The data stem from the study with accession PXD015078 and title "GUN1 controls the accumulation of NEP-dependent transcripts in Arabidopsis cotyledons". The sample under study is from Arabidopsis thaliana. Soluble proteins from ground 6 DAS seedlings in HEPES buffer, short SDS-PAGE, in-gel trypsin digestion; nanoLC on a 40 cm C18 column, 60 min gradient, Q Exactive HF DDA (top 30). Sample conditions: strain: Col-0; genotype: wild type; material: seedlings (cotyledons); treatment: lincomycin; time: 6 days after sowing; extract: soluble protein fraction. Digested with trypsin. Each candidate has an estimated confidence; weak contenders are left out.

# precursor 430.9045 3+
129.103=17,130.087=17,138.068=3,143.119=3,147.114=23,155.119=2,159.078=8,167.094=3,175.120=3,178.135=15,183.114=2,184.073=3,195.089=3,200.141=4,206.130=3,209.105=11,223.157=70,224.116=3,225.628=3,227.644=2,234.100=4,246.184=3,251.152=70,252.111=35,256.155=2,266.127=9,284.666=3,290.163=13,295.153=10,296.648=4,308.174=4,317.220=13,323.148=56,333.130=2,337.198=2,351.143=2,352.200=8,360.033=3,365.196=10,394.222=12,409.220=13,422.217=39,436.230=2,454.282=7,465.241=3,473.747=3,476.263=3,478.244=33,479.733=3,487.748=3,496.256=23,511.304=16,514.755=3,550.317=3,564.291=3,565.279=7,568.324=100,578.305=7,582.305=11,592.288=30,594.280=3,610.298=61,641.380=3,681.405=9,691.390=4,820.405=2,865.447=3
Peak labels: 147.114 y1 +K; 246.184 y2 +V; 317.220 y3 +A; 454.282 y4 +H; 227.644 y4++; 511.304 y5 +G; 256.155 y5++; 568.324 y6 +G; 284.666 y6++; 681.405 y7 +I; 251.152 b2 +HI; 352.200 b3 +T; 409.220 b4 +G; 496.256 b5 +S; 610.298 b6 +N; 487.748 b10++; 129.103 y1-H2O; 130.087 y1-NH3; 478.244 b5-H2O; 592.288 b6-H2O; 296.648 b6-H2O++; 820.405 b9-NH3; 514.755 b11-NH3++; 564.291 b12-NH3++; 223.157 a2; 582.305 a6; 159.078 int TG; 167.094 int GH-CO; 195.089 int GH; 209.105 int HA; 252.111 int GGH; 266.127 int GHA; 308.174 int HAV; 323.148 int GGHA; 365.196 int IGGH
First choice: HITGSNIGGHAVK (almost certain, 99%)
Formula: C55H91N19O17; Calculated monoisotopic mass: 1289.6840 Da; Cleavages seen: 11 of 12; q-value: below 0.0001; Precursor neutral mass: 1289.692 Da